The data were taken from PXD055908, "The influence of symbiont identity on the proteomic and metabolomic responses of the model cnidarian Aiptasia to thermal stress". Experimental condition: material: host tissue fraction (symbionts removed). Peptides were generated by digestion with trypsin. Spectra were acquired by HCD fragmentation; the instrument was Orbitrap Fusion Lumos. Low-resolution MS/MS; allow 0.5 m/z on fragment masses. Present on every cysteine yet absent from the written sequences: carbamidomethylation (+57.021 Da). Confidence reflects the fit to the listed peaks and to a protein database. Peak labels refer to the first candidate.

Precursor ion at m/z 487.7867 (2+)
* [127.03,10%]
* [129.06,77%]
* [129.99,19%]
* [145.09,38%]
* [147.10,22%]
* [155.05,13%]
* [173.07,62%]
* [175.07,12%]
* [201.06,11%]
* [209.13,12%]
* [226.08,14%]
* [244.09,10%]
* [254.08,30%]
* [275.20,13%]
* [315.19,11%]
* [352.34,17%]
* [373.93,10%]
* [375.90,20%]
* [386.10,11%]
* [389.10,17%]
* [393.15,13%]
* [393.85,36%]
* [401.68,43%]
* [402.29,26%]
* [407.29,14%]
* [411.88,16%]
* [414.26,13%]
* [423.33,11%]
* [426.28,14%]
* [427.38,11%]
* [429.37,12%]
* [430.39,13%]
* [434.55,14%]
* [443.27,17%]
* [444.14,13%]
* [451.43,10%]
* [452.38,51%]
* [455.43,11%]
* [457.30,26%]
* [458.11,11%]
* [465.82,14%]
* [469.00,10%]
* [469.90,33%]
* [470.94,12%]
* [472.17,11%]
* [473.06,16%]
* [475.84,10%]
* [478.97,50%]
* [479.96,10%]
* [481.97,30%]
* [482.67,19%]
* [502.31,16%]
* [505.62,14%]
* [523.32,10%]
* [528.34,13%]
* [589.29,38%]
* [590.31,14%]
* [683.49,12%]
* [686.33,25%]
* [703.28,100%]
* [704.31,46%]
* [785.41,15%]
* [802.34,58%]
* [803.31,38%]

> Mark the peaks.
y1-H2O at 129.06; a2 at 145.09; y1 at 147.10; b2-H2O at 155.05; b2 at 173.07; a3 at 244.09; b3-H2O at 254.08; y2 at 275.20; y6^2 at 352.34; b4 at 386.10; y3 at 389.10; y7^2 at 401.68; y8^2 at 452.38; b5 at 473.06; precursor-H2O^2 at 478.97; y4 at 502.31; y5 at 589.29; y5 iso1 at 590.31; y6 at 703.28; y6 iso1 at 704.31; y7 at 802.34; y7 iso1 at 803.31

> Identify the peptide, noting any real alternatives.
ATVNSLNKK
P(correct): 0.99
Next best: none close